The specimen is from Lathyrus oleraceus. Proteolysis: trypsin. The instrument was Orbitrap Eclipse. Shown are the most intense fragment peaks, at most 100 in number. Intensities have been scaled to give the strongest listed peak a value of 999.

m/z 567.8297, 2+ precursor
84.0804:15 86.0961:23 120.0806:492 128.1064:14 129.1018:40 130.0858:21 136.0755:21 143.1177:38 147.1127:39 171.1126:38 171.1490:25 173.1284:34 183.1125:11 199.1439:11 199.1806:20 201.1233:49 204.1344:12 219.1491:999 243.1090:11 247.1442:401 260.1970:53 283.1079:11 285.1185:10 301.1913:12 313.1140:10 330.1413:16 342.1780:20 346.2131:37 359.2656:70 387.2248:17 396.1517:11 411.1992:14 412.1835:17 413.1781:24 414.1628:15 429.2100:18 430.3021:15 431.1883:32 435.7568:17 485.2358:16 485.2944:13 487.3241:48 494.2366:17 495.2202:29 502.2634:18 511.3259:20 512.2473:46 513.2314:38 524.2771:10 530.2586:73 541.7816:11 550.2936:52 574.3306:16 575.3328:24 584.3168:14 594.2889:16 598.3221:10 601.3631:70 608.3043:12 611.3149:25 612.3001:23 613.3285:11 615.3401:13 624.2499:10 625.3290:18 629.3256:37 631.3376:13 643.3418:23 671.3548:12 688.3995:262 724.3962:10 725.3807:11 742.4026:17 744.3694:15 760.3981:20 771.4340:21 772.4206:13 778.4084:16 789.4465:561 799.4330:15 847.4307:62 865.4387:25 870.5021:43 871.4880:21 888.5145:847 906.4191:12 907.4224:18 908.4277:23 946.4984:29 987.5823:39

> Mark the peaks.
* 219.1491 = a2
* 888.5145 = y9
* 789.4465 = y8
* 120.0806 = imm F
* 247.1442 = b2
* 688.3995 = y7
* 601.3631 = y6
* 359.2656 = y3
* 260.1970 = y2
* 201.1233 = int. VT
* 487.3241 = y5
* 870.5021 = y9-H2O
* 129.1018 = y1-H2O
* 987.5823 = y10
* 147.1127 = y1
* 143.1177 = int. AV-CO
* 171.1126 = int. AV
* 346.2131 = b3
* 173.1284 = int. VT-CO
* 171.1490 = int. VV-CO
* 86.0961 = imm L/I
* 871.4880 = y9-NH3
* 771.4340 = y8-H2O
* 130.0858 = y1-NH3
* 342.1780 = int. NGAV
* 387.2248 = int. VVTS
* 435.7568 = y9-H2O^2+
* 330.1413 = int. SNGA
* 84.0804 = imm K-NH3
* 430.3021 = y4
* 772.4206 = y8-NH3
* 485.2944 = y10-H2O^2+
* 243.1090 = int. NGA
* 199.1439 = int. VV
* 183.1125 = int. VT-H2O

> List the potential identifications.
FVVTSNGAVLK
Confidence in the match: 0.99
Other candidates: none close

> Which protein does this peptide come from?
Enoyl reductase (ER) domain-containing protein (KIW84_043701, A0A9D4XEI3, Pisum sativum), residues 330 to 340.

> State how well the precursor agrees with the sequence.
The error is +0.3 ppm relative to the theoretical m/z of 567.8295.

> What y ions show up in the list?
y1, y2, y3, y4, y5, y6, y7, y8, y9 and y10.